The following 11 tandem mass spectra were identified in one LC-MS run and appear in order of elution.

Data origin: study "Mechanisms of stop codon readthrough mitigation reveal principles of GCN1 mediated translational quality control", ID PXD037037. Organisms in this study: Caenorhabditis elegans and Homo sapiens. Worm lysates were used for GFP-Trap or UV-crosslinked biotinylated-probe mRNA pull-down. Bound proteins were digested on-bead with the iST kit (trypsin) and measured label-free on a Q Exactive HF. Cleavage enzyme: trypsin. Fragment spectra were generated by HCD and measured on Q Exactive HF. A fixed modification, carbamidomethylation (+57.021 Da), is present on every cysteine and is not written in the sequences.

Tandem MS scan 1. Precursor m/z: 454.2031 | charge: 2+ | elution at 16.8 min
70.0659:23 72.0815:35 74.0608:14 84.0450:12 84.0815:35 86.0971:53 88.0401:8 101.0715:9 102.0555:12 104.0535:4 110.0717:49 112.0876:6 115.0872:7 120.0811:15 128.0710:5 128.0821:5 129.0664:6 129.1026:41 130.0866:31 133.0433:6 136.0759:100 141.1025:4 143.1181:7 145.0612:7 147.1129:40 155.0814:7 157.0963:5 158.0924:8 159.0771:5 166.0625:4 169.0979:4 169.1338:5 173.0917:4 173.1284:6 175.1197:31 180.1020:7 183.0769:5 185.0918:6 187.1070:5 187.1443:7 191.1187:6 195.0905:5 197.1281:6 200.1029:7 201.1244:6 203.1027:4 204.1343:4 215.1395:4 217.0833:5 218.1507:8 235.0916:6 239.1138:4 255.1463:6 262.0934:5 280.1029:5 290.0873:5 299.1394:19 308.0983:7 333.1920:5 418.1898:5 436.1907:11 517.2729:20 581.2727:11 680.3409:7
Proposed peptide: YYTM[Oxidation]TGR
Match probability: 0.90
Other contenders: none found
Modified residues: oxidation on M4 | Bonds covered: 3 of 6 | From protein: DUF155 domain-containing protein (CELE_ZK1010.2, G5EEZ0)
Fragment assignments: 74.0608 is T immonium; 104.0535 is M immonium; 112.0876 is R-NH3 immonium; 136.0759 is Y immonium; 158.0924 is y1-NH3; 175.1197 is y1; 299.1394 is a2; 333.1920 is y3; 517.2729 is y5-CH4SO; 581.2727 is y5; 680.3409 is y6-CH4SO

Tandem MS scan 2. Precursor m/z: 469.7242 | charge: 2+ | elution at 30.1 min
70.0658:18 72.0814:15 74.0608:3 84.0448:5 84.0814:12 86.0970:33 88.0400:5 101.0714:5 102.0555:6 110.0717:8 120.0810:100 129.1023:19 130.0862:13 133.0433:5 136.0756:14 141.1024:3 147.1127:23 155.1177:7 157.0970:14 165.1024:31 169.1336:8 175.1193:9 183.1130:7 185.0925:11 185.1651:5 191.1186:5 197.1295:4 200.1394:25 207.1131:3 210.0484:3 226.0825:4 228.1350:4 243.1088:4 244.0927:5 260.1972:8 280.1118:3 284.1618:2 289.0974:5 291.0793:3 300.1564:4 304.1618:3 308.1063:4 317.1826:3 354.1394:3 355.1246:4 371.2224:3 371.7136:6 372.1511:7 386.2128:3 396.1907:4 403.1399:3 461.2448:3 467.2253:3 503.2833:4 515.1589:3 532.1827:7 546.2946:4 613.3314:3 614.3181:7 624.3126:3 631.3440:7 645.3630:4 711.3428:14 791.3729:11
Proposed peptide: FCQNEIK
Match probability: 0.99
Other contenders: none found
Modified residues: only the fixed ones | Bonds covered: 5 of 6 | From protein: IgGFc-binding protein-like (CELE_T01D3.6, G5EDT4)
Fragment assignments: 84.0448 is E-H2O immonium; 84.0814 is K-NH3 immonium; 86.0970 is L/I immonium; 101.0714 is Q immonium; 102.0555 is E immonium; 120.0810 is F immonium; 129.1023 is y1-H2O; 130.0862 is y1-NH3; 133.0433 is C(cam) immonium; 147.1127 is y1; 260.1972 is y2; 280.1118 is a2; 308.1063 is b2; 354.1394 is internal QNE-H2O; 372.1511 is internal QNE; 396.1907 is y6^2; 403.1399 is internal CQN; 503.2833 is y4; 532.1827 is internal CQNE; 613.3314 is y5-H2O; 614.3181 is y5-NH3; 631.3440 is y5; 791.3729 is y6

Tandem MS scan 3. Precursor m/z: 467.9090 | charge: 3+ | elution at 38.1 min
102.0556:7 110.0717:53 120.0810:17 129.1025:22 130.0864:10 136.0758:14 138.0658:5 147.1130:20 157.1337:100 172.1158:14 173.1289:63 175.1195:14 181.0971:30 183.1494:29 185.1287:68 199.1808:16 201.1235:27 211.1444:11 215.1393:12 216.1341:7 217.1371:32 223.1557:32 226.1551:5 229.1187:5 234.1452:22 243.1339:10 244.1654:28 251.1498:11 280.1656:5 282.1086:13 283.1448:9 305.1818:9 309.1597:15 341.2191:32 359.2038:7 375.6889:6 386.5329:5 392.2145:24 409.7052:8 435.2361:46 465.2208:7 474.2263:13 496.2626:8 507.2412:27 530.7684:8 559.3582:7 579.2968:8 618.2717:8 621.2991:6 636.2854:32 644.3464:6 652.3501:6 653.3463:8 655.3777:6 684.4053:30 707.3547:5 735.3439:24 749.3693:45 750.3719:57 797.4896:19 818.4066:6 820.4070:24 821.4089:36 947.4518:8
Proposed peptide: MIPIEGAGHHSPR
Match probability: 0.90
Other contenders: none found
Modified residues: none | Bonds covered: 7 of 12 | From protein: SHSP domain-containing protein (hsp-43, B0M0L8)
Fragment assignments: 102.0556 is E immonium; 110.0717 is H immonium; 175.1195 is y1; 217.1371 is a2; 359.2038 is y3; 386.5329 is y11^3; 409.7052 is y8^2; 465.2208 is y9-H2O^2; 474.2263 is y9^2; 496.2626 is y4; 530.7684 is y10^2; 579.2968 is y11^2; 818.4066 is y8; 947.4518 is y9

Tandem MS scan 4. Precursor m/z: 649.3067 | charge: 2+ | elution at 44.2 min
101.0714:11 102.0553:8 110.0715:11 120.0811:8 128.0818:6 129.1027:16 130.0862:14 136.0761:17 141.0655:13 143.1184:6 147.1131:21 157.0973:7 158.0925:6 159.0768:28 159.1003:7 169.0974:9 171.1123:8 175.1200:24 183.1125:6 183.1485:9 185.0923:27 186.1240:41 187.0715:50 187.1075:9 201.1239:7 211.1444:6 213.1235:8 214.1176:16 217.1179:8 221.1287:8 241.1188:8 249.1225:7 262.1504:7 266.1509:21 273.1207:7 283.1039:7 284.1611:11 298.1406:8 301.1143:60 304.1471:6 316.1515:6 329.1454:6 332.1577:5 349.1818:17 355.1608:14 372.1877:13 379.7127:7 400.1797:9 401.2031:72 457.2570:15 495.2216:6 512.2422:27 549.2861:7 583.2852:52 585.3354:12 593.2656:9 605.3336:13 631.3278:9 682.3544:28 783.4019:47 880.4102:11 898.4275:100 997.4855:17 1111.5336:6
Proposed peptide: GENVDTVAYSSR
Match probability: 0.99
Other contenders: none found
Modified residues: none | Bonds covered: 10 of 11 | From protein: Ceramide kinase 1 (cerk-1, Q9TZI1)
Fragment assignments: 102.0553 is E immonium; 136.0761 is Y immonium; 143.1184 is internal VA-CO; 158.0925 is y1-NH3; 159.0768 is a2; 171.1123 is internal VA; 175.1200 is y1; 183.1125 is internal TV-H2O; 186.1240 is internal NV-CO; 187.0715 is b2; 201.1239 is internal TV; 214.1176 is internal NV; 262.1504 is y2; 273.1207 is a3; 283.1039 is b3-H2O; 298.1406 is internal VDT-H2O; 301.1143 is b3; 316.1515 is internal VDT; 329.1454 is internal NVD; 332.1577 is y3-NH3; 349.1818 is y3; 372.1877 is a4; 400.1797 is b4; 495.2216 is y4-NH3; 512.2422 is y4; 583.2852 is y5; 682.3544 is y6; 783.4019 is y7; 880.4102 is y8-H2O; 898.4275 is y8; 997.4855 is y9; 1111.5336 is y10

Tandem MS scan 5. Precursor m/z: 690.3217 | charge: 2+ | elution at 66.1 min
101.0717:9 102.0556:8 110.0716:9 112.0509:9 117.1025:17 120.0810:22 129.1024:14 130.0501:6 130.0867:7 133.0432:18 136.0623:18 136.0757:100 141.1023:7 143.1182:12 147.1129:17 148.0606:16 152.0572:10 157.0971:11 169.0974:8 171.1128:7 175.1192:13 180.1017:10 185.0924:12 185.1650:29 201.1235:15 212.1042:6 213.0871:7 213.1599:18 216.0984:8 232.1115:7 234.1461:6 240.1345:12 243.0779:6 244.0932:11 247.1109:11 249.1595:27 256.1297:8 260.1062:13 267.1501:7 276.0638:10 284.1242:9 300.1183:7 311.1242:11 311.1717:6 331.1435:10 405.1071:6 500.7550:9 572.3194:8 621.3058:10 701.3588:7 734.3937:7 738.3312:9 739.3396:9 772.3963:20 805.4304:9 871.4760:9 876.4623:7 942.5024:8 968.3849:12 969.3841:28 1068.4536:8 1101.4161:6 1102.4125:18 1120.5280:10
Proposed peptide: VCDEAAINAMASK
Match probability: 0.90
Other contenders: none found
Modified residues: only the fixed ones | Bonds covered: 7 of 12 | From protein: Dystroglycan 1 (dgn-1, Q22629)
Fragment assignments: 102.0556 is E immonium; 129.1024 is y1-H2O; 130.0867 is y1-NH3; 133.0432 is C(cam) immonium; 147.1129 is y1; 232.1115 is a2; 234.1461 is y2; 260.1062 is b2; 621.3058 is y6; 734.3937 is y7; 805.4304 is y8; 876.4623 is y9; 1120.5280 is y11

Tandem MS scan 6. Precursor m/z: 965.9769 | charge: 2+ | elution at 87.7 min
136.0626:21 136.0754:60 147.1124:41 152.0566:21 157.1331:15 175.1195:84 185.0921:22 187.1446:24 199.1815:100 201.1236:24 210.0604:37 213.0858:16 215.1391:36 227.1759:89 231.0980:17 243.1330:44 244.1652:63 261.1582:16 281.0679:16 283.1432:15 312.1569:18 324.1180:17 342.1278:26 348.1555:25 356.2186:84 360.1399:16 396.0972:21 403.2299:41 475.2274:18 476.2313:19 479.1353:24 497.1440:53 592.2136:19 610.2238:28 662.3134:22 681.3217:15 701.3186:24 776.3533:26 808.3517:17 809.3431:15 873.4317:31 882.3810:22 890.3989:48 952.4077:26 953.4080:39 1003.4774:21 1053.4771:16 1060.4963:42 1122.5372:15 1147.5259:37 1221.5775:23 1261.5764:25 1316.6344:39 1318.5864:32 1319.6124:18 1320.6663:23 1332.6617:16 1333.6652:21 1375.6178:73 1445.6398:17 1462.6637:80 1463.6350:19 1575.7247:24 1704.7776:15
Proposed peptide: ILELSGGNSGINNSGDVER
Match probability: 0.99
Other contenders: none found
Modified residues: none | Bonds covered: 14 of 18 | From protein: CID domain-containing protein (nrd-1, O01864)
Fragment assignments: 175.1195 is y1; 199.1815 is a2; 201.1236 is internal LS; 215.1391 is internal LE-CO; 227.1759 is b2; 243.1330 is internal LE; 356.2186 is b3; 403.2299 is y3; 662.3134 is y6; 776.3533 is y7; 890.3989 is y8; 1003.4774 is y9; 1060.4963 is y10; 1147.5259 is y11; 1261.5764 is y12; 1318.5864 is y13; 1375.6178 is y14; 1445.6398 is y15-NH3; 1462.6637 is y15; 1575.7247 is y16; 1704.7776 is y17

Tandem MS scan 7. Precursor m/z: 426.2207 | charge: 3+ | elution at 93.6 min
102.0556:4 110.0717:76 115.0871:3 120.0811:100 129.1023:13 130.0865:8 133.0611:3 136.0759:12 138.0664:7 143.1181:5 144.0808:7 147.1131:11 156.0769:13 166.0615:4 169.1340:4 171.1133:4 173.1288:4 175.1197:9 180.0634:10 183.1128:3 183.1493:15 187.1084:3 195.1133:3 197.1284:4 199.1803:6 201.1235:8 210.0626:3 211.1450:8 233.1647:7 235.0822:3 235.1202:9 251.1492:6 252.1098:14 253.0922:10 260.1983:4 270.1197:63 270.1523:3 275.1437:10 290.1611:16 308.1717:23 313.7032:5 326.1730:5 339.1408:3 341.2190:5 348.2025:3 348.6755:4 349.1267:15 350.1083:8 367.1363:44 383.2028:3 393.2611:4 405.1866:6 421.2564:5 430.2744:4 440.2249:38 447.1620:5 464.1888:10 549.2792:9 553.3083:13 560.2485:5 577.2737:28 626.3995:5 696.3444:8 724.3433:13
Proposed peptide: DNHPLFIGIHN
Match probability: 0.99
Other contenders: none found
Modified residues: none | Bonds covered: 8 of 10 | From protein: Serine or cysteine protease inhibitor (srp-6, G5EFH4)
Fragment assignments: 110.0717 is H immonium; 120.0811 is F immonium; 133.0611 is y1; 143.1181 is internal IG-CO; 171.1133 is internal IG; 183.1493 is internal PL-CO; 211.1450 is internal PL; 235.1202 is internal HP; 251.1492 is internal IH; 252.1098 is y2-H2O; 253.0922 is y2-NH3; 270.1197 is y2; 308.1717 is internal GIH; 339.1408 is a3; 348.2025 is internal HPL; 349.1267 is b3-H2O; 350.1083 is b3-NH3; 367.1363 is b3; 383.2028 is y3; 421.2564 is internal IGIH; 440.2249 is y4; 447.1620 is b4-NH3; 464.1888 is b4; 549.2792 is a5; 553.3083 is y5; 560.2485 is b5-NH3; 577.2737 is b5; 696.3444 is a6; 724.3433 is b6

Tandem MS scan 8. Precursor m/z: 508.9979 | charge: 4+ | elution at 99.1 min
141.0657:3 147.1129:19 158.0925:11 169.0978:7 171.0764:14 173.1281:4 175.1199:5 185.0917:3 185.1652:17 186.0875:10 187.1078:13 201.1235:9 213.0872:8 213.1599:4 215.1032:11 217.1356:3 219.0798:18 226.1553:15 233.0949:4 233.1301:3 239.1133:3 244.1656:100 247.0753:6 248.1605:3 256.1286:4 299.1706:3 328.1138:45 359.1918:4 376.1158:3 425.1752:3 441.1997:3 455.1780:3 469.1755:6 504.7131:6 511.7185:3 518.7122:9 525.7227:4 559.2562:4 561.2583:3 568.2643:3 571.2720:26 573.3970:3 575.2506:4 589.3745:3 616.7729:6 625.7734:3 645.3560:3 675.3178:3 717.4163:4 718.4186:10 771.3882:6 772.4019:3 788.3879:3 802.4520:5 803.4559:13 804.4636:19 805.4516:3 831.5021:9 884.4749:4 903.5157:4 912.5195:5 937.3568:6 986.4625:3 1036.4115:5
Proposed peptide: VDMEDAHTHLLSLPDDPK
Match probability: 0.99
Other contenders: none found
Modified residues: none | Bonds covered: 9 of 17 | From protein: Probable protein phosphatase 2C T23F11.1 (ppm-2, P49596)
Fragment assignments: 147.1129 is y1; 187.1078 is a2; 215.1032 is b2; 226.1553 is y2-H2O; 244.1656 is y2; 328.1138 is internal PDD; 359.1918 is y3; 376.1158 is internal DME; 425.1752 is internal DAHT; 441.1997 is internal LPDD; 518.7122 is b9^2; 571.2720 is y5; 575.2506 is b10^2; 675.3178 is b12^2; 771.3882 is y7; 884.4749 is y8; 1036.4115 is b9

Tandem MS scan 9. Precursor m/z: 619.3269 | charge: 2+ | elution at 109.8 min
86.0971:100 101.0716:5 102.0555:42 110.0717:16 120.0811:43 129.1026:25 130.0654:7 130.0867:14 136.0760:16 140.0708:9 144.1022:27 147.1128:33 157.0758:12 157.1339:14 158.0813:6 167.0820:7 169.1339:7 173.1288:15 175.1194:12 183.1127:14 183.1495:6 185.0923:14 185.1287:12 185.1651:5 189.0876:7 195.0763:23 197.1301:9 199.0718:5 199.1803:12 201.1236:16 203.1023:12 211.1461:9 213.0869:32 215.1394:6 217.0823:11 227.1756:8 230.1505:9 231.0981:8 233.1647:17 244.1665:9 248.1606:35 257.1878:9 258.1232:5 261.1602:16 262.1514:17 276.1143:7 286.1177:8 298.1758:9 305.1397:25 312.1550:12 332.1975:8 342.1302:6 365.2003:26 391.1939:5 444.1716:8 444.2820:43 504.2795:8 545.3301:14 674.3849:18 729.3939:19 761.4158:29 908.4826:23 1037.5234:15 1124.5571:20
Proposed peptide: ISEFSGLLESR
Match probability: 0.99
Other contenders: none found
Modified residues: none | Bonds covered: 9 of 10 | From protein: Inositol polyphosphate-4-phosphatase (inpp-4b, Q21623)
Fragment assignments: 86.0971 is L/I immonium; 102.0555 is E immonium; 120.0811 is F immonium; 173.1288 is a2; 175.1194 is y1; 183.1127 is b2-H2O; 201.1236 is b2; 262.1514 is y2; 312.1550 is b3-H2O; 391.1939 is y3; 504.2795 is y4; 674.3849 is y6; 761.4158 is y7; 908.4826 is y8; 1037.5234 is y9; 1124.5571 is y10

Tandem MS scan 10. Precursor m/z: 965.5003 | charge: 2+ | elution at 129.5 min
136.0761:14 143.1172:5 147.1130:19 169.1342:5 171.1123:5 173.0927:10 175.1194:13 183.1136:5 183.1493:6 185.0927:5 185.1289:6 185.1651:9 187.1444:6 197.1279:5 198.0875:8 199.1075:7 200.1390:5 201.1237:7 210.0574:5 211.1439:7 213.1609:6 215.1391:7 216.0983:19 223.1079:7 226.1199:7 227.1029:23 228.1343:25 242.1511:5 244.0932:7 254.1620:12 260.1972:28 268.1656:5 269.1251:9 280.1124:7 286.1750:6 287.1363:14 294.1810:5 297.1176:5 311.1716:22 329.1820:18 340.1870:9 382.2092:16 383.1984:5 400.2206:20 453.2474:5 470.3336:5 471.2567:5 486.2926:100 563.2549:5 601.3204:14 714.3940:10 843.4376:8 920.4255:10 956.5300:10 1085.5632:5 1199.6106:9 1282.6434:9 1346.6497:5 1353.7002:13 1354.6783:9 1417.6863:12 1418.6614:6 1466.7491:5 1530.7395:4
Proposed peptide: INTALAM[Oxidation]NELELDPEIK
Match probability: 0.99
Other contenders: none found
Modified residues: oxidation on M7 | Bonds covered: 13 of 16 | From protein: Dystroglycan 1 (dgn-1, Q22629)
Fragment assignments: 147.1130 is y1; 173.0927 is internal TA; 185.1289 is internal AL; 198.0875 is internal NT-H2O; 199.1075 is internal PE-CO; 200.1390 is a2; 216.0983 is internal NT; 227.1029 is internal PE; 228.1343 is b2; 244.0932 is internal NE; 260.1972 is y2; 268.1656 is internal TAL-H2O; 269.1251 is internal NTA-H2O; 286.1750 is internal TAL; 287.1363 is internal NTA; 311.1716 is b3-H2O; 329.1820 is b3; 340.1870 is internal PEI; 382.2092 is b4-H2O; 400.2206 is b4; 486.2926 is y4; 601.3204 is y5; 843.4376 is y7; 956.5300 is y8; 1085.5632 is y9; 1199.6106 is y10; 1346.6497 is y11; 1417.6863 is y12

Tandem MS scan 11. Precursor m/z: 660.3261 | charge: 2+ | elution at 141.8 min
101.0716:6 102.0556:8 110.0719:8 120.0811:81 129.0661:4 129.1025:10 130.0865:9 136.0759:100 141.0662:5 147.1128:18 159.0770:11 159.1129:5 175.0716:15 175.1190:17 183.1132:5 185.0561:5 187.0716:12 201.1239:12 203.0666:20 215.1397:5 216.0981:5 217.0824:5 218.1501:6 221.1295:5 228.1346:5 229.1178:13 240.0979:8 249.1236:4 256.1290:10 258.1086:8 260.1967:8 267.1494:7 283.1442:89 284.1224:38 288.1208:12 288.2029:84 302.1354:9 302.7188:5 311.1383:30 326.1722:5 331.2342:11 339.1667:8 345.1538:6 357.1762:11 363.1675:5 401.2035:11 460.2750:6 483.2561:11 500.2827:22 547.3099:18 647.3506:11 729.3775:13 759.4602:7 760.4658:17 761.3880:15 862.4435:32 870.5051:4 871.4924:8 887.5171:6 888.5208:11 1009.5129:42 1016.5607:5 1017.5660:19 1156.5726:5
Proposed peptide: YFFTNFPDLR
Match probability: 0.99
Other contenders: none found
Modified residues: none | Bonds covered: 8 of 9 | From protein: Globin-like protein (glb-1, P30627)
Fragment assignments: 120.0811 is F immonium; 136.0759 is Y immonium; 175.1190 is y1; 201.1239 is internal DL-CO; 216.0981 is internal TN; 221.1295 is internal FT-CO; 229.1178 is internal DL; 249.1236 is internal FT; 283.1442 is a2; 288.2029 is y2; 311.1383 is b2; 326.1722 is internal PDL; 345.1538 is internal FTN-H2O; 363.1675 is internal FTN; 483.2561 is y4-NH3; 500.2827 is y4; 647.3506 is y5; 761.3880 is y6; 862.4435 is y7; 1009.5129 is y8; 1156.5726 is y9